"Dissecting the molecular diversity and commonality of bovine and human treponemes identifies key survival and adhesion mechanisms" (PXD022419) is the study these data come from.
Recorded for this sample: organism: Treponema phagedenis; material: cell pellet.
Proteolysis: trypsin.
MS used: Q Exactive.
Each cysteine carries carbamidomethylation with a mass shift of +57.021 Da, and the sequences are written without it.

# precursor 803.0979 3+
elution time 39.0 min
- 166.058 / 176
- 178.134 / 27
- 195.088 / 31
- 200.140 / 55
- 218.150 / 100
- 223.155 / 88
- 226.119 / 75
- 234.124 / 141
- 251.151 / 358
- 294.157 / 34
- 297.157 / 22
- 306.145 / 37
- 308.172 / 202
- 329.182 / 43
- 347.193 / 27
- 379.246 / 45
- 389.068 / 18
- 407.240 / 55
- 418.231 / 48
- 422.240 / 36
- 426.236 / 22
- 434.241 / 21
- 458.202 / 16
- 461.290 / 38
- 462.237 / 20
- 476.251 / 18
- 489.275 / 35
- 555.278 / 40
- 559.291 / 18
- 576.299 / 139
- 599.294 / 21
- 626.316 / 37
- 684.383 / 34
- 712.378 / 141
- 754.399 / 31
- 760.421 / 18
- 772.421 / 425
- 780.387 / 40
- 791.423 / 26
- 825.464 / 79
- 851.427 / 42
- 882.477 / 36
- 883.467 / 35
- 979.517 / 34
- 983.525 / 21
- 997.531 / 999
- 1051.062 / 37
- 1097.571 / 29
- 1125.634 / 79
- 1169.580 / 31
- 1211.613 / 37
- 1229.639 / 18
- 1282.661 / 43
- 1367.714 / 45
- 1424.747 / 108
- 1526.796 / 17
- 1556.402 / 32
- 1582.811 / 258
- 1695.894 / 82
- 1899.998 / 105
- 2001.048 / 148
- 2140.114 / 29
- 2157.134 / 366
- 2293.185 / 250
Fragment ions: [(195.09, "int(HG)"), (200.14, "y2-18"), (218.15, "y2"), (223.16, "a2"), (226.12, "int(PQ)"), (251.15, "b2"), (294.16, "int(HGV)"), (306.15, "int(TGF)"), (308.17, "b3"), (329.18, "y3-18"), (347.19, "y3"), (379.25, "a4"), (407.24, "b4"), (418.23, "y4"), (422.24, "int(PQPV)"), (426.24, "int(PVSAA)"), (489.28, "y5"), (555.28, "int(PVSAAE)"), (576.30, "y6"), (684.38, "a7"), (712.38, "b7"), (754.40, "b16^2"), (772.42, "y8"), (825.46, "b8"), (882.48, "b9"), (883.47, "y9-17"), (979.52, "y10-18"), (983.53, "b10"), (997.53, "y10"), (1097.57, "b12"), (1125.63, "y11"), (1211.61, "b13"), (1282.66, "b14"), (1367.71, "y14"), (1424.75, "y15"), (1582.81, "y17"), (1695.89, "y18"), (1900.00, "y20"), (2001.05, "y21"), (2140.11, "y23-17"), (2157.13, "y23")]
Best match: IHGVTGFLGTGGNAKPQPVSAAEAK
Estimated confidence: 99%
Modified residues: none
Intensity explained: 81%
Bonds covered: 20 of 24
Source protein: Transcription termination/antitermination protein NusG (nusG, A0A0B7GX15)
Observed mass: 2406.272 Da
Order not shown by the fragments: I1-H2, G6-F7, P18-V19, A24-K25